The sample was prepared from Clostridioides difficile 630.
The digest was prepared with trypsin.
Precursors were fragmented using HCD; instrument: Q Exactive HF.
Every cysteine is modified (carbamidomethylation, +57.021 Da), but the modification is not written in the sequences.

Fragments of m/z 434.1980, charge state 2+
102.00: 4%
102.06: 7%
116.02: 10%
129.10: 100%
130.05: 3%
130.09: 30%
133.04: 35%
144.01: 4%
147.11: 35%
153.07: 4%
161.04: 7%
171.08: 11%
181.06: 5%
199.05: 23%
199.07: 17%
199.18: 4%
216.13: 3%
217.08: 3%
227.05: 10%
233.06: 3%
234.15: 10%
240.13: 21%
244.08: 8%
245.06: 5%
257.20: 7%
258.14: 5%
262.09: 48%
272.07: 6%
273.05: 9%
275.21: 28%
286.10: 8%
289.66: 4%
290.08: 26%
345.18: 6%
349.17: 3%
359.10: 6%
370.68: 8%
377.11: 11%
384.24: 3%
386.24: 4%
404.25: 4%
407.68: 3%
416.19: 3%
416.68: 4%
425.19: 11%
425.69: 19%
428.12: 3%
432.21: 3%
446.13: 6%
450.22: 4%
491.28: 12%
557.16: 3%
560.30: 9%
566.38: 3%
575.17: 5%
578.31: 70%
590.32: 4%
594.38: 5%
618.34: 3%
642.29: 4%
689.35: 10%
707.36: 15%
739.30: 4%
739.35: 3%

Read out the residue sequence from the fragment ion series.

With a charge of 2+, the precursor at m/z 434.1980 amounts to 866.381 Da as a neutral molecule.

y fragments, read from the C-terminus, starting with one water and one proton (19.018):
y1 147.11: +128.09 = K
y2 275.21: +128.10 = K
y3 404.25: +129.04 = E
y4 491.28: +87.03 = S
y5 578.31: +87.03 = S
y6 707.36: +129.05 = E
Last y ion to whole peptide (MH+): 160.03 = C(+57.02)

b ladder, starting at 1.007 for a proton, read from the N-terminus:
b2 290.08: +289.07 = a gap that may be C(+57.02) + E (this step gives no order)
b3 377.11: +87.03 = S

CESSEKK, calculated mass 866.380 Da, is the peptide that was matched.

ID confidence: 0.99
Fragment assignments:
- y1-H2O, 129.10
- y5, 578.31
- a2, 262.09
- a1, 133.04
- y1, 147.11
- y1-NH3, 130.09
- y2, 275.21
- b2, 290.08
- EK-H2O internal, 240.13
- p-NH3^2, 425.69
- ES-H2O internal, 199.07
- y6, 707.36
- y4, 491.28
- b3, 377.11
- p-H2O^2, 425.19
- y6-H2O, 689.35
- y5-H2O, 560.30
- E immonium, 102.06
- y2-H2O, 257.20
- y6-H2O^2, 345.18
- b4-H2O, 446.13
- b3-H2O, 359.10
- b2-H2O, 272.07
- b5-H2O, 575.17
- EK internal, 258.14
- y3, 404.25
- y3-H2O, 386.24
- y5^2, 289.66
- SSEK internal, 432.21
- ES internal, 217.08